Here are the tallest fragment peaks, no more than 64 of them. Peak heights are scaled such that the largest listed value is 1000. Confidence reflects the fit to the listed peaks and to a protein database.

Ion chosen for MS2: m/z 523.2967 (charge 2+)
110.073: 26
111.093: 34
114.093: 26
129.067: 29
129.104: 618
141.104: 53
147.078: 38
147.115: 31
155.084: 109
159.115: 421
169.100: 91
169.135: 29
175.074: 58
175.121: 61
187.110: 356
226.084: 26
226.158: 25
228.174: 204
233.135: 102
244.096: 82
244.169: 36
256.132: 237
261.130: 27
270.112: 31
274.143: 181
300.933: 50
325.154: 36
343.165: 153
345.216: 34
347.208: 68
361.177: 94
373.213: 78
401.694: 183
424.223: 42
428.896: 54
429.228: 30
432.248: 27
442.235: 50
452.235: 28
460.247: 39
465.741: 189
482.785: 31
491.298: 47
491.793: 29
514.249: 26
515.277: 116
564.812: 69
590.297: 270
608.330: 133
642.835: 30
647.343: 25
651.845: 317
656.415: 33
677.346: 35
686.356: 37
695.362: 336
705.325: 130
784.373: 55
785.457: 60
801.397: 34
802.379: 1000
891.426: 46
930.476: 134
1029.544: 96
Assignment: M(ox)IEGIKNPK, highly likely
Chemical formula: C45H80N12O14S | Precursor mass error: +14.4 ppm | Cleavages seen: 4 of 8 | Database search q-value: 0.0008 | Precursor neutral mass: 1044.579 Da | Residues whose order the peaks leave open: M1-I2, G4-N7
Annotation:
110.073: 26 [unknown]
111.093: 34 [unknown]
114.093: 26 [unknown]
129.067: 29 [unknown]
129.104: 618 [y1-H2O]
141.104: 53 [unknown]
147.078: 38 [unknown]
147.115: 31 [y1]
155.084: 109 [unknown]
159.115: 421 [unknown]
169.100: 91 [unknown]
169.135: 29 [unknown]
175.074: 58 [unknown]
175.121: 61 [unknown]
187.110: 356 [unknown]
226.084: 26 [unknown]
226.158: 25 [y2-H2O]
228.174: 204 [unknown]
233.135: 102 [a2]
244.096: 82 [unknown]
244.169: 36 [y2]
256.132: 237 [unknown]
261.130: 27 [b2]
270.112: 31 [unknown]
274.143: 181 [unknown]
300.933: 50 [unknown]
325.154: 36 [unknown]
343.165: 153 [unknown]
345.216: 34 [unknown]
347.208: 68 [unknown]
361.177: 94 [unknown]
373.213: 78 [unknown]
401.694: 183 [unknown]
424.223: 42 [unknown]
428.896: 54 [unknown]
429.228: 30 [unknown]
432.248: 27 [unknown]
442.235: 50 [unknown]
452.235: 28 [unknown]
460.247: 39 [unknown]
465.741: 189 [unknown]
482.785: 31 [unknown]
491.298: 47 [precursor-CH4SO^2]
491.793: 29 [unknown]
514.249: 26 [unknown]
515.277: 116 [unknown]
564.812: 69 [unknown]
590.297: 270 [unknown]
608.330: 133 [unknown]
642.835: 30 [unknown]
647.343: 25 [unknown]
651.845: 317 [unknown]
656.415: 33 [y6]
677.346: 35 [unknown]
686.356: 37 [unknown]
695.362: 336 [unknown]
705.325: 130 [unknown]
784.373: 55 [unknown]
785.457: 60 [y7]
801.397: 34 [unknown]
802.379: 1000 [unknown]
891.426: 46 [unknown]
930.476: 134 [unknown]
1029.544: 96 [unknown]

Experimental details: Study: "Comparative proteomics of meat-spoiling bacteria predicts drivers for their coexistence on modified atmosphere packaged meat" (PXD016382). Conditions of this sample: material: bacterial cells; medium: meat simulation medium; time: exponential growth phase. Digestion: trypsin. Note that the data were acquired on Q Exactive HF-X with HCD fragmentation.